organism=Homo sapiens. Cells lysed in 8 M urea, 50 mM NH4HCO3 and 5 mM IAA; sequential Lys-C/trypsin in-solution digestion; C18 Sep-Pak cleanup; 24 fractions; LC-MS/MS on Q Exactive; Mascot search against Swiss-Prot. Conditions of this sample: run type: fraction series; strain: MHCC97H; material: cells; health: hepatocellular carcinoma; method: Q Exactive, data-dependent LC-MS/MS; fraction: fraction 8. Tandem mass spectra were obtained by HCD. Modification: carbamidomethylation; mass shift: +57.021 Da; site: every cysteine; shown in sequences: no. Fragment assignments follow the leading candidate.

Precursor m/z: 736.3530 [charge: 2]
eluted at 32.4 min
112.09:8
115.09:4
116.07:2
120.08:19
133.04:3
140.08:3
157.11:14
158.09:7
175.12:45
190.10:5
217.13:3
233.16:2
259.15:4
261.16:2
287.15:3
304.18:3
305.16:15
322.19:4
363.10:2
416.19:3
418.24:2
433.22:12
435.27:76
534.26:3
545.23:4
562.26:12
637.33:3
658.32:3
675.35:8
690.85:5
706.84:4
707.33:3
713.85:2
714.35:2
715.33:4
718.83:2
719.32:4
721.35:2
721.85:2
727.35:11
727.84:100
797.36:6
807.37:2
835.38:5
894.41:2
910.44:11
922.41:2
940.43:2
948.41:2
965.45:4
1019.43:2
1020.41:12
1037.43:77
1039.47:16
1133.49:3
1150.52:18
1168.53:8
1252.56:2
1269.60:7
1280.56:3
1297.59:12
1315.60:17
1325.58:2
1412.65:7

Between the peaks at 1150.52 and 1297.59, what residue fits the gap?
Delta = 147.07; match: phenylalanine (F) (residue mass 147.07).

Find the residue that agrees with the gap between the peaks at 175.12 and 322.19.
The gap amounts to 147.07; the matching residue is phenylalanine (F) at residue mass 147.07.

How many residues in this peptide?
11 amino acid residues.

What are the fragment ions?
y1+ +R 175.12; y2+ +F 322.19; y3+ +L 435.27; y5+ +SD 637.33; y6+ +C 797.36; y7+ +L 910.44; y9+ +EE 1168.53; y10+ +F 1315.60; b2+ +RF 304.18; b3+ +E 433.22; b4+ +E 562.26; b5+ +L 675.35; b6+ +C 835.38; b7+ +S 922.41; b8+ +D 1037.43; b9+ +L 1150.52; b10+ +F 1297.59; y1-H2O+ 157.11; y1-NH3+ 158.09; y2-NH3+ 305.16; y3-NH3+ 418.24; b2-NH3+ 287.15; b3-NH3+ 416.19; b4-NH3+ 545.23; b5-NH3+ 658.32; b8-H2O+ 1019.43; b8-NH3+ 1020.41; b9-NH3+ 1133.49; b10-NH3+ 1280.56; a4+ 534.26; a10+ 1269.60; prec-H2O++ 727.35; prec-NH3++ 727.84; internal LF-CO 233.16; internal LF 261.16; internal CSD 363.10; imm(R-NH3) 112.09; imm(F) 120.08; imm(C(cam)) 133.04

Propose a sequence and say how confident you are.
RFEELCSDLFR - almost certain, 99%

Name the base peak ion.
m/z 727.84 is due to prec-NH3++, that is, the whole peptide after loss of ammonia.

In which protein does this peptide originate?
Heat shock 70 kDa protein 1A (HSPA1A, P0DMV8), residues 301 to 311; it is shared, with other genes numbering 3.

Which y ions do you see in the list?
y1, y2, y3, y5, y6, y7, y9 and y10.

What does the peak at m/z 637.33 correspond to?
What appears at m/z 637.33 is y5+, namely the last 5 residues (SDLFR), charge 1+.